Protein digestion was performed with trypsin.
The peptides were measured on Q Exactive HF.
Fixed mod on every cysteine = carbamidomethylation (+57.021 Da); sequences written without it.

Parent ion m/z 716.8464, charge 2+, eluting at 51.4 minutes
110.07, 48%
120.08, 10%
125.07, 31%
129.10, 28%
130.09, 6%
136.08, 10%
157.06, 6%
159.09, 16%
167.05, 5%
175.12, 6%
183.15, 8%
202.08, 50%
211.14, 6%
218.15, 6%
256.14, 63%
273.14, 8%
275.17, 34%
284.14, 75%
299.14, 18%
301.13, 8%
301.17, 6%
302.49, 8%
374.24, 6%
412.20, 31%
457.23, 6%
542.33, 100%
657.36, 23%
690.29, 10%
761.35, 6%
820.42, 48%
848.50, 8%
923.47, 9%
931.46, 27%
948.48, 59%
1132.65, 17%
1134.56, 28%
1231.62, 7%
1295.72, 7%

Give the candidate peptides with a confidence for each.
SNPWQYDPAVGAK (prob. 0.99)

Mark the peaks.
- y(1)-H2O, 129.10
- y(1)-NH3, 130.09
- immonium Y, 136.08
- immonium W, 159.09
- b(2), 202.08
- y(2), 218.15
- int(PW-CO), 256.14
- y(3), 275.17
- int(PW), 284.14
- b(3), 299.14
- y(4), 374.24
- int(PWQ), 412.20
- y(6), 542.33
- y(7), 657.36
- int(PWQYD), 690.29
- y(8), 820.42
- y(9)-NH3, 931.46
- y(9), 948.48
- y(10), 1134.56
- y(11), 1231.62

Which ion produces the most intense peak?
At m/z 542.33 the ion is y(6), which denotes the last 6 residues (PAVGAK), charge 1+.

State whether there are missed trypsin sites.
Missed cleavages: none.